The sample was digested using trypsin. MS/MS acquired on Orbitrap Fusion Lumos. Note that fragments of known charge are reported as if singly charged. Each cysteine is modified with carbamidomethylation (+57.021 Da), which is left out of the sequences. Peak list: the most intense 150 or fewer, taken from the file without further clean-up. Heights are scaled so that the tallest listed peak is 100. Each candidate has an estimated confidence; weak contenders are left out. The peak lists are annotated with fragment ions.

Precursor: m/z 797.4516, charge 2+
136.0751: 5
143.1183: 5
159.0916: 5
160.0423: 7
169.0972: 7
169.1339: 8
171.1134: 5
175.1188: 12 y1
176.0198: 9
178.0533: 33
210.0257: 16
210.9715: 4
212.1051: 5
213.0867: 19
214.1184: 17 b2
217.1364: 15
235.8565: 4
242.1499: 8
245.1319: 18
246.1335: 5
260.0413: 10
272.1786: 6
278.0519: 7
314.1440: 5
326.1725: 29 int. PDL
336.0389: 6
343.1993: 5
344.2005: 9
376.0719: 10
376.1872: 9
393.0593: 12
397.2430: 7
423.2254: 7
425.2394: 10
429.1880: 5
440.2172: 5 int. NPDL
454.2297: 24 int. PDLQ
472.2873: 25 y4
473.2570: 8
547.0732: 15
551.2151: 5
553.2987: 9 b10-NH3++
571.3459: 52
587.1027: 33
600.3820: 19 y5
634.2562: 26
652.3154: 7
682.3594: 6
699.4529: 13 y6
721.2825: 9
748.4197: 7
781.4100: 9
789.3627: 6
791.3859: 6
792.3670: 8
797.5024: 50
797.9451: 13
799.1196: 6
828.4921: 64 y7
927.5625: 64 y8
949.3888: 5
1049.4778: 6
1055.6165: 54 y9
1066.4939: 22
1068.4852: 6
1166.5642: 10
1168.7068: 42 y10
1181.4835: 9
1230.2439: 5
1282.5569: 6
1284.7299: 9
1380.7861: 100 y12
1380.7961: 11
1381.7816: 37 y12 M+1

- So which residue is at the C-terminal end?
  Arginine [R].

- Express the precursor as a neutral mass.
  A neutral mass of 1592.889 Da follows from (m/z − 1.00728) × 2.

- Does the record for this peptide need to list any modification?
  No, none to report.

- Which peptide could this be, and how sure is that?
  VNPDLQVEVKPSIR
Probability correct: 0.99

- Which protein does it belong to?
  Zinc finger RNA-binding protein (Zfr, O88532), residues 614 to 627.